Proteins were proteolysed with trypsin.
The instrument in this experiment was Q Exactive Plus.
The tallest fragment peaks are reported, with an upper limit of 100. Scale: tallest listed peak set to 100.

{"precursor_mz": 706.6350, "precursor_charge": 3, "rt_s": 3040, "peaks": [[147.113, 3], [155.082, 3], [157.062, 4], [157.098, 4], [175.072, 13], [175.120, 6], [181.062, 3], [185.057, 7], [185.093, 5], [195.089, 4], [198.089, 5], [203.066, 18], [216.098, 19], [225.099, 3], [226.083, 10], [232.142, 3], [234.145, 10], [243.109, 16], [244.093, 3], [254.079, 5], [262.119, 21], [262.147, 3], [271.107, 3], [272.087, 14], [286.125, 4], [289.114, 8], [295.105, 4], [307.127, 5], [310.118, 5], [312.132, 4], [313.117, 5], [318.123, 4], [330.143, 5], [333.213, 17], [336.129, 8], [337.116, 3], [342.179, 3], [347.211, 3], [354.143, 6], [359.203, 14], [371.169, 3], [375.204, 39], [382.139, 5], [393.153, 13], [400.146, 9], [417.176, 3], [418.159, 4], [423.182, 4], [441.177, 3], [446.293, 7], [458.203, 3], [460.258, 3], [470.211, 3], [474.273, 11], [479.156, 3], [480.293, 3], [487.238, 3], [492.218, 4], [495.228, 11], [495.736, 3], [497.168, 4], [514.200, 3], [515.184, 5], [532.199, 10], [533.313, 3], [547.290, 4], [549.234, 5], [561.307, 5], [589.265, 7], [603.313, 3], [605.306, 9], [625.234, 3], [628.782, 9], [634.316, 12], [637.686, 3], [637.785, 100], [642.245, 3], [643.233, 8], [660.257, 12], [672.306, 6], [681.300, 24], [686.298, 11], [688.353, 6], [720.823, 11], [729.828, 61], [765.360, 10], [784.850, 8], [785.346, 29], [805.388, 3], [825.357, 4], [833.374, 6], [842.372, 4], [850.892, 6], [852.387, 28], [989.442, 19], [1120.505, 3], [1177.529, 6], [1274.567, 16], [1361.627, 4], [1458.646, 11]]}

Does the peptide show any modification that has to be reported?
No.

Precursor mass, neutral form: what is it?
Result 2116.883 Da; calc: (m/z − 1.00728) × 3.

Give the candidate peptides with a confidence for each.
DSSQNQPSPGMHSMSSTPSR 99%

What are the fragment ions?
175.120 → y1
262.147 → y2
359.203 → y3
460.258 → y4
547.290 → y5
634.316 → y6
765.360 → y7
852.387 → y8
989.442 → y9
495.228 → y9^2
1120.505 → y10
1177.529 → y11
589.265 → y11^2
1274.567 → y12
637.785 → y12^2
681.300 → y13^2
1458.646 → y14
729.828 → y14^2
850.892 → y16^2
203.066 → b2
418.159 → b4
532.199 → b5
660.257 → b6
342.179 → y3-17
628.782 → y12-18^2
672.306 → y13-18^2
720.823 → y14-18^2
784.850 → y15-18^2
785.346 → y15-17^2
842.372 → y16-17^2
185.057 → b2-18
272.087 → b3-18
400.146 → b4-18
642.245 → b6-18
643.233 → b6-17
175.072 → a2
155.082 → int PG
157.098 → int PS-28
185.093 → int PS
198.089 → int SQ-18
216.098 → int SQ
225.099 → int HS
243.109 → int QN
286.125 → int PGM
312.132 → int SQN-18
330.143 → int SQN
371.169 → int QNQ
417.176 → int SSQN
423.182 → int PGMH
458.203 → int SQNQ

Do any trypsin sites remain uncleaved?
There are none.

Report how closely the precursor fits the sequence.
m/z (calc) = 706.6373; error = -3.3 ppm.

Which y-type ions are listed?
y1, y2, y3, y4, y5, y6, y7, y8, y9, y10, y11, y12, y13, y14 and y16.

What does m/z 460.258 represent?
mz=460.258; ion=y4; description=the last 4 residues (TPSR), charge 1+